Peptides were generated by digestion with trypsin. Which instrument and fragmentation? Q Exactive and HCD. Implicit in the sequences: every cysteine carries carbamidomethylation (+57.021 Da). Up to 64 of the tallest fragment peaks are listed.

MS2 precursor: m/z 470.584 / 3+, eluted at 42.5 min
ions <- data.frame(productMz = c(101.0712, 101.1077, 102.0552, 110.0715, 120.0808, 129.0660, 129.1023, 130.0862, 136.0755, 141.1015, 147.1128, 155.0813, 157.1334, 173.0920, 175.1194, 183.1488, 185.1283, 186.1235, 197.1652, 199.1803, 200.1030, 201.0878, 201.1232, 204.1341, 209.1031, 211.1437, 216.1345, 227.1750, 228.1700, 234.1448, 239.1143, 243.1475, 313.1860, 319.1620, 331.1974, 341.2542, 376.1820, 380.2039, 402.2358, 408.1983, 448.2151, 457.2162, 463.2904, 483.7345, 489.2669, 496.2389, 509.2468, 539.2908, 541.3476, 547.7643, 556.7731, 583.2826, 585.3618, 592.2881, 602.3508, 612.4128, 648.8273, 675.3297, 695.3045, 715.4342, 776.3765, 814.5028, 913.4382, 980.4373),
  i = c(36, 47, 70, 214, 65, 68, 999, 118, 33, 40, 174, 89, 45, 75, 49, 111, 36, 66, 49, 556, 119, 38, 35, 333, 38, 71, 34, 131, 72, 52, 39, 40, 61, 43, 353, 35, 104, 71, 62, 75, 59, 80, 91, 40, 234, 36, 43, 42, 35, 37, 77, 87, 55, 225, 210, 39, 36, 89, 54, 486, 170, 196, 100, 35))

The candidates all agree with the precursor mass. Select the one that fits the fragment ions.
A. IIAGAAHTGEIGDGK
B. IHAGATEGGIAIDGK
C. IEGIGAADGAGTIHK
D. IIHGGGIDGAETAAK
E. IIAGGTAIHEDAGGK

A fits best. Matches (b and y ions) = 12 for A, 4 for B, 2 for C, 4 for D and 6 for E.

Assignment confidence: confident
Annotated peaks:
129.1023,y1-H2O+
199.1803,a2+
204.1341,y2+
489.2669,y5+
592.2881,y13++
110.0715,imm H
147.1128,y1+
776.3765,y8+
227.1750,b2+
200.1030,internal-AGA
130.0862,y1-NH3+
376.1820,y4+
913.4382,y9+
675.3297,y7+
583.2826,y13-H2O++
556.7731,y12++
102.0552,imm E
186.1235,y2-H2O+
313.1860,internal-IAGA
448.2151,y9-H2O++
101.1077,imm K
319.1620,y3+
483.7345,y10-H2O++
547.7643,y12-H2O++
648.8273,y14++